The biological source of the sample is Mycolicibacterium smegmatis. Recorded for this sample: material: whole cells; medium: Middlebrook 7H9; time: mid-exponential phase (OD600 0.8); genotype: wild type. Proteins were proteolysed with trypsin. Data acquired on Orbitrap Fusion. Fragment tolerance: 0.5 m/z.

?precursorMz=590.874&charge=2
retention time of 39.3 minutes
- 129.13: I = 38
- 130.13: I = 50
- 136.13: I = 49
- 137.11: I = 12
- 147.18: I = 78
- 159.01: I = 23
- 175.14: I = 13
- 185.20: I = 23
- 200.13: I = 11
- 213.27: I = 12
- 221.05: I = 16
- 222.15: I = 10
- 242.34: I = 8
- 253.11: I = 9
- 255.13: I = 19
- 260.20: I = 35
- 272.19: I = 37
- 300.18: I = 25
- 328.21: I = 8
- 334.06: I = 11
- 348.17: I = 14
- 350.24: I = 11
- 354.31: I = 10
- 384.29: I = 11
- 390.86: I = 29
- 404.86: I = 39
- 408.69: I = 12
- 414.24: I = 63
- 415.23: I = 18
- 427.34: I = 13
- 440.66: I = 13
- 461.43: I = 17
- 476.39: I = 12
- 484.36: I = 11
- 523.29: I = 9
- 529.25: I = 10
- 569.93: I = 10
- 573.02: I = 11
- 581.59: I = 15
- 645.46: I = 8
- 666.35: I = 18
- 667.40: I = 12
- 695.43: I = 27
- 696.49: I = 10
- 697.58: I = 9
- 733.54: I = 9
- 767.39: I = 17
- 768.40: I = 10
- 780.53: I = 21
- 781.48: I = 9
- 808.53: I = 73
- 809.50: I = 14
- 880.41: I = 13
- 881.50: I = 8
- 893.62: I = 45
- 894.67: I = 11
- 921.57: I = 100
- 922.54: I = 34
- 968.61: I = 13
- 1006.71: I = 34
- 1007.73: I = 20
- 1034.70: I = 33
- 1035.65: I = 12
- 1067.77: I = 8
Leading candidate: IVDRPNLLIK
How sure: very strong, 99%
Modified residues: none
Formula: C54H97N15O14
Monoisotopic mass: 1179.7339 Da
Matched intensity: 51%
Cleavages seen: 8 of 9
From protein: Transaldolase (tal, A0QWX9)
Position in protein: 133-142
Protein's organism: Mycolicibacterium smegmatis
Neutral mass: 1179.733 Da
Peak annotations:
- 129.13: I = 38 = y1-H2O
- 130.13: I = 50 = y1-NH3
- 136.13: I = 49 = ?
- 137.11: I = 12 = ?
- 147.18: I = 78 = y1
- 159.01: I = 23 = ?
- 175.14: I = 13 = ?
- 185.20: I = 23 = a2
- 200.13: I = 11 = ?
- 213.27: I = 12 = b2
- 221.05: I = 16 = ?
- 222.15: I = 10 = ?
- 242.34: I = 8 = y2-H2O
- 253.11: I = 9 = ?
- 255.13: I = 19 = ?
- 260.20: I = 35 = y2
- 272.19: I = 37 = ?
- 300.18: I = 25 = a3
- 328.21: I = 8 = b3
- 334.06: I = 11 = ?
- 348.17: I = 14 = ?
- 350.24: I = 11 = ?
- 354.31: I = 10 = ?
- 384.29: I = 11 = ?
- 390.86: I = 29 = ?
- 404.86: I = 39 = b7++
- 408.69: I = 12 = ?
- 414.24: I = 63 = ?
- 415.23: I = 18 = ?
- 427.34: I = 13 = y7++
- 440.66: I = 13 = ?
- 461.43: I = 17 = b8++
- 476.39: I = 12 = ?
- 484.36: I = 11 = b4
- 523.29: I = 9 = ?
- 529.25: I = 10 = ?
- 569.93: I = 10 = ?
- 573.02: I = 11 = ?
- 581.59: I = 15 = ?
- 645.46: I = 8 = ?
- 666.35: I = 18 = ?
- 667.40: I = 12 = ?
- 695.43: I = 27 = b6
- 696.49: I = 10 = b6 13C
- 697.58: I = 9 = ?
- 733.54: I = 9 = ?
- 767.39: I = 17 = ?
- 768.40: I = 10 = ?
- 780.53: I = 21 = a7
- 781.48: I = 9 = ?
- 808.53: I = 73 = b7
- 809.50: I = 14 = b7 13C
- 880.41: I = 13 = ?
- 881.50: I = 8 = ?
- 893.62: I = 45 = ?
- 894.67: I = 11 = ?
- 921.57: I = 100 = b8
- 922.54: I = 34 = b8 13C
- 968.61: I = 13 = y8
- 1006.71: I = 34 = ?
- 1007.73: I = 20 = ?
- 1034.70: I = 33 = b9
- 1035.65: I = 12 = b9 13C
- 1067.77: I = 8 = y9